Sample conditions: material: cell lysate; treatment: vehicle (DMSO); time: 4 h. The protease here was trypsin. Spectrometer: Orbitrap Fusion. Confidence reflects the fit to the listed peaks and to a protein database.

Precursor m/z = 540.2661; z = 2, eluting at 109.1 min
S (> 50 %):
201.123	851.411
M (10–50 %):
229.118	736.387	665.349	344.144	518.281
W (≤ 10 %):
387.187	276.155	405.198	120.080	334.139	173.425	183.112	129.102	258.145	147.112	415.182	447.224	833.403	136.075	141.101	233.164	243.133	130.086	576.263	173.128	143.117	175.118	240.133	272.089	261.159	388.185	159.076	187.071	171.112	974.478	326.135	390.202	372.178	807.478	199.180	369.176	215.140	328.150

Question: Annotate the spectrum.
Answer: imm F 120.080, y1-H2O 129.102, y1-NH3 130.086, y1 147.112, internal-DA-CO 159.076, internal-DA 187.071, a2 201.123, internal-LE-CO 215.140, b2 229.118, internal-FL-CO 233.164, internal-LE 243.133, y2-H2O 258.145, internal-FL 261.159, y2 276.155, b3-H2O 326.135, internal-DAF 334.139, b3 344.144, internal-LEE 372.178, y3-H2O 387.187, internal-FLE 390.202, y3 405.198, b4 415.182, internal-LDAF 447.224, y4 518.281, y5 665.349, y6 736.387, y7-H2O 833.403, y7 851.411

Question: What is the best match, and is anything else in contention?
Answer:
#1 DLDAFLEEK - 0.99

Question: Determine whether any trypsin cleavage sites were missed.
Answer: There are none.

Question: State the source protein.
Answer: Elongation factor Ts (tsf, A0A3E2VHR4, Enterocloster citroniae), residues 109 to 117; it is shared, with other genes numbering 1.

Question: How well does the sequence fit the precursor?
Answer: The calculated m/z equals 540.2664; accordingly, the error equals -0.6 ppm.